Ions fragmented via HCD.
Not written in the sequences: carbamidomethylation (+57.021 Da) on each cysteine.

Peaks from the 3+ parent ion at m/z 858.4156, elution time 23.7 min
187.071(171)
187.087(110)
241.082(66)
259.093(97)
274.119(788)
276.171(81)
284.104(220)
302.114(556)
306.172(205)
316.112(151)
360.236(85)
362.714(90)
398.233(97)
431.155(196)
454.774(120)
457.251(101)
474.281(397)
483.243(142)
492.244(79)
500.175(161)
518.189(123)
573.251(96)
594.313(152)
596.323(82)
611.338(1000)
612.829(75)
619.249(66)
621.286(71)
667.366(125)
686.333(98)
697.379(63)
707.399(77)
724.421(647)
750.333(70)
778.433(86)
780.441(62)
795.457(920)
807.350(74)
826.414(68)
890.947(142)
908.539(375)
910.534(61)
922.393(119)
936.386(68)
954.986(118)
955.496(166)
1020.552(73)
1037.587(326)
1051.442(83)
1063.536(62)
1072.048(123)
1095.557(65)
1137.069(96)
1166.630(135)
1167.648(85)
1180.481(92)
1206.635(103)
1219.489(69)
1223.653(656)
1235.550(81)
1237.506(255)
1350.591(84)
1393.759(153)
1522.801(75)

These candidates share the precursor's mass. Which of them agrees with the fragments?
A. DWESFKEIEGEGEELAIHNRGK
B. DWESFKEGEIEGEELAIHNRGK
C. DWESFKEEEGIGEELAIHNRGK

Chosen: C (DWESFKEEEGIGEELAIHNRGK). Matches among the b and y ions: 22 for A, 22 for B and 29 for C.

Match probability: 99%
Fragment ions: 611.338 -> y5, 795.457 -> y7, 274.119 -> a2, 1223.653 -> y11, 724.421 -> y6, 302.114 -> b2, 474.281 -> y4, 908.539 -> y8, 1037.587 -> y9, 1237.506 -> b10, 284.104 -> b2-H2O, 306.172 -> y5 2+, 431.155 -> b3, 187.071 -> internal EG, 500.175 -> b4-H2O, 1393.759 -> y13, 594.313 -> y5-NH3, 316.112 -> internal EEG, 890.947 -> y16 2+, 1166.630 -> y10, 1072.048 -> y19 2+, 518.189 -> b4, 454.774 -> y8 2+, 922.393 -> b7, 954.986 -> y17 2+, 1206.635 -> y11-NH3, 457.251 -> y4-NH3, 259.093 -> internal EE, 398.233 -> y7 2+, 1180.481 -> b9, 362.714 -> y6 2+, 778.433 -> y7-NH3, 360.236 -> y3, 1350.591 -> b11, 1051.442 -> b8, 276.171 -> internal FK, 492.244 -> internal ESFK, 707.399 -> y6-NH3, 1522.801 -> y14, 1020.552 -> y9-NH3, 1219.489 -> b10-H2O, 826.414 -> y15 2+, 619.249 -> b10 2+, 241.082 -> internal EE-H2O, 697.379 -> y13 2+, 1063.536 -> y19-NH3 2+